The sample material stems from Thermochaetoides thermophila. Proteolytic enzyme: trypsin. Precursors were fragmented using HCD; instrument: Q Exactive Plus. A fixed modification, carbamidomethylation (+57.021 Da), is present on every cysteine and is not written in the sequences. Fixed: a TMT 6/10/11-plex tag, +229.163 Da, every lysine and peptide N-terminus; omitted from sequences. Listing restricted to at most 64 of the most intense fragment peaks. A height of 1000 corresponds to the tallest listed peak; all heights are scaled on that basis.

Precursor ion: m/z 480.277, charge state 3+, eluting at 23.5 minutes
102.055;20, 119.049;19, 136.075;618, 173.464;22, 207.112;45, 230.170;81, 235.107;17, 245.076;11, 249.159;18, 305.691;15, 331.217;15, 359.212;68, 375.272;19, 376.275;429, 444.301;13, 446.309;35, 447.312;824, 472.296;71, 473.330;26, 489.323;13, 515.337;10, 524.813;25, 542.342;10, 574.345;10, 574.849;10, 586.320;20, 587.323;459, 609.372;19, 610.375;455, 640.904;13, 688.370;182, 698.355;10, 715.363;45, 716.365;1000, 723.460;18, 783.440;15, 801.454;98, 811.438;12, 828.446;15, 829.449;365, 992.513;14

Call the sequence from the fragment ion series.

The 3+ precursor ion, m/z 480.277, has neutral mass 1437.809 Da.

Start at 19.018 (water plus a proton) and follow the y series from the C-terminus:
y1 376.275: +357.257 = K(+229.16)
y2 447.312: +71.037 = A
y3 610.375: +163.063 = Y
y4 723.460: +113.085 = L/I
Interval from the last y ion to the full peptide (MH+): 715.36 = unidentified residues

b-ion ladder, read starting at the N-terminus, from a single proton (1.007):
b1 359.212: +358.205 = E with the terminal +229.16
b2 472.296: +113.084 = L/I
b3 587.323: +115.027 = D
b4 716.365: +129.042 = E
b5 829.449: +113.084 = L/I
b6 992.513: +163.064 = Y
Last b ion to whole peptide (MH+, less water): 428.29 = a gap that could be A + K(+229.16)

The peptide matched here is ELDELYAK; its mass is calculated as 1437.812 Da. Caveat: nothing in these steps tells L from I.

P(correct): 0.99
Assignments: 376.28 -> y1 +K, 447.31 -> y2 +A, 610.38 -> y3 +Y, 305.69 -> y3++, 723.46 -> y4 +L, 359.21 -> b1 +E, 472.30 -> b2 +L, 587.32 -> b3 +D, 716.37 -> b4 +E, 829.45 -> b5 +L, 992.51 -> b6 +Y, 698.36 -> b4-H2O, 811.44 -> b5-H2O, 331.22 -> a1, 444.30 -> a2, 688.37 -> a4, 801.45 -> a5, 207.11 -> internal YA-CO, 235.11 -> internal YA, 245.08 -> internal DE, 102.06 -> Imm-E, 136.08 -> Imm-Y, 230.17 -> tag ion